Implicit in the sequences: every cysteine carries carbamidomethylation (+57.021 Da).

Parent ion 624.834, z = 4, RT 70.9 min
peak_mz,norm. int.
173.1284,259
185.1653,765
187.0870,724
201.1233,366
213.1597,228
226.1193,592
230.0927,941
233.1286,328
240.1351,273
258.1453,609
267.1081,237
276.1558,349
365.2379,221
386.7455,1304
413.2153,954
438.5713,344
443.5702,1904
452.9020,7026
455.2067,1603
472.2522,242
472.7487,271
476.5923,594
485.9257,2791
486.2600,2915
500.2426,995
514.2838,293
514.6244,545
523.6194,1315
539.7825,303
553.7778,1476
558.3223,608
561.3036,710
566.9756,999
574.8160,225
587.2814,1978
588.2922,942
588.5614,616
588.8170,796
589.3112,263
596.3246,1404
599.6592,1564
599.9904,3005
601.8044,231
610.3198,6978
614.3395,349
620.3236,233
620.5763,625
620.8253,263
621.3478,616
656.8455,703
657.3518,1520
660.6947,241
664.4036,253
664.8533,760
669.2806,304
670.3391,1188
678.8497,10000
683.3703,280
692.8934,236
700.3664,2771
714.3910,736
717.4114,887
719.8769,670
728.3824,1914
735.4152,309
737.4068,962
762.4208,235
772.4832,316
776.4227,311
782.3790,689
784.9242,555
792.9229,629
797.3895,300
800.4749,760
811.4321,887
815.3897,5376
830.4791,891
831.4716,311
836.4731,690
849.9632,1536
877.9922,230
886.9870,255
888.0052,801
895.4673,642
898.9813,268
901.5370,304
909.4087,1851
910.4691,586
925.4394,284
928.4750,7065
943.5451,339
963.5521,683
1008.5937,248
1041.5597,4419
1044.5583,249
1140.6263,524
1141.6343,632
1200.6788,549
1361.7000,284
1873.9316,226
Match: [+43.0058]-RPSRQFQYLHVLLDLSSHEK
Confidence in the match: 0.99
Other contenders: nothing close
Formula: C111H174N34O32; Theoretical neutral mass: 2495.3033 Da; Bond coverage: 11 of 19; From protein: Symplekin (SYMPK, Q92797); Precursor neutral mass: 2495.307 Da
Marked peaks: 276.1558 y2, 413.2153 y3, 500.2426 y4, 587.2814 y5, 700.3664 y6, 815.3897 y7, 928.4750 y8, 1041.5597 y9, 1140.6263 y10, 553.7778 b8++, 610.3198 b9++, 678.8497 b10++, 452.9020 b10+++, 728.3824 b11++, 485.9257 b11+++, 784.9242 b12++, 523.6194 b12+++, 898.9813 b14++, 599.6592 b14+++, 258.1453 y2-H2O, 910.4691 y8-H2O, 601.8044 b9-NH3++, 670.3391 b10-NH3++, 719.8769 b11-NH3++, 620.5763 precursor-NH3++++, 173.1284 int(LS-CO), 185.1653 int(VL-CO), 201.1233 int(LS), 213.1597 int(VL), 267.1081 int(HE), 486.2600 b11+++ 13C, 599.9904 b14+++ 13C, 620.8253 precursor-NH3++++ 13C, 1141.6343 y10 13C

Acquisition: The sample was taken from Homo sapiens. The sample: strain: U2OS; treatment: hydroxyurea; time: 24 h; extract: His10-SUMO-2 conjugate purification (denaturing). Proteins were cut into peptides with trypsin. The technique used to fragment the peptides was HCD.